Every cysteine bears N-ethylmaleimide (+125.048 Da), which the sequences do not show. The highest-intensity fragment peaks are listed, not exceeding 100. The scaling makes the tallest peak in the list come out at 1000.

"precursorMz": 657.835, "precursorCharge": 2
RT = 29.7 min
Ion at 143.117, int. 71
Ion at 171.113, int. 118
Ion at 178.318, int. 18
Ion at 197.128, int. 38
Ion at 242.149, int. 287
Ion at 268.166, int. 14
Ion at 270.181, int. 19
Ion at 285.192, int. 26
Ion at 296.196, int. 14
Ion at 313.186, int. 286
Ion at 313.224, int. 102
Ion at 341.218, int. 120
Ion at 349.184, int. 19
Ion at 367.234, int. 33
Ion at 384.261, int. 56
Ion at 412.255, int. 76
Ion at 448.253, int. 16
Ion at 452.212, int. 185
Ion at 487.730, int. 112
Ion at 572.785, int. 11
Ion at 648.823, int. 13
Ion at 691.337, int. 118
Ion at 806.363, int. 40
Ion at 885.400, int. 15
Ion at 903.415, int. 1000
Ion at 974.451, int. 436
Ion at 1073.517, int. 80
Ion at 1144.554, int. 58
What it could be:
- VAAVAPDGGEVSSR | confident, 99%
PTMs: none | Theoretical neutral mass: 1313.6575 Da | Share of listed intensity explained: 95% | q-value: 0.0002 | Neutral mass: 1313.655 Da
Peak assignments: 143.117: a2 | 171.113: b2 | 242.149: b3 | 268.166: internal-VAP | 313.186: internal-AAVA | 313.224: a4 | 341.218: b4 | 349.184: y3 | 384.261: a5 | 412.255: b5 | 448.253: y4 | 452.212: y9++ | 487.730: y10++ | 572.785: y12++ | 691.337: y7 | 806.363: y8 | 885.400: y9-H2O | 903.415: y9 | 974.451: y10 | 1073.517: y11 | 1144.554: y12

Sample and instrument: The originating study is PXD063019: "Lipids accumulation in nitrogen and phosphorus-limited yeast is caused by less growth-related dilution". The study covers Yarrowia lipolytica and Rhodotorula toruloides. Conditions of this sample: strain: IFO0880; material: cells; method: label-free data-dependent acquisition, Orbitrap Fusion Lumos. Protein cleavage by trypsin. Ions fragmented via HCD.